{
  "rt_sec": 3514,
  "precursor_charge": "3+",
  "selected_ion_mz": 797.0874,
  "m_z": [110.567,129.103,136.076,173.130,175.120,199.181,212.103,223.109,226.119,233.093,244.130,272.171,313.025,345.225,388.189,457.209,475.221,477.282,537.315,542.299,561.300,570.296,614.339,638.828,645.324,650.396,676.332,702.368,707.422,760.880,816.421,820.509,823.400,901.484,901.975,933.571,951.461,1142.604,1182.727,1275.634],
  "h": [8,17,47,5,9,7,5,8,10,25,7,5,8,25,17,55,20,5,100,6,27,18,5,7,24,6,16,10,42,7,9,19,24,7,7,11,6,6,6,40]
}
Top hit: [Gln->pyro-Glu]-QLYSLGLIDKPNLQFDTDAVR
Reliability: almost certain
Other candidates: none found
Modifications: cyclisation to pyroglutamate on the N-terminus | Molecular formula: C108H169N27O34 | Monoisotopic mass: 2388.2325 Da | Observed mass: 2388.240 Da
Assigned peaks: 457.21 [b4-H2O] | 136.08 [imm Y] | 1275.63 [y11] | 561.30 [y5] | 345.23 [y3] | 645.32 [b6] | 823.40 [y7] | 475.22 [b4] | 570.30 [b5-H2O] | 388.19 [b3] | 676.33 [y6] | 702.37 [y12(2+)] | 816.42 [y14(2+)] | 175.12 [y1] | 901.48 [y16(2+)] | 244.13 [internal DK] | 951.46 [y8] | 212.10 [internal PN]

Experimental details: Sample: Homo sapiens. Dissociation method: HCD.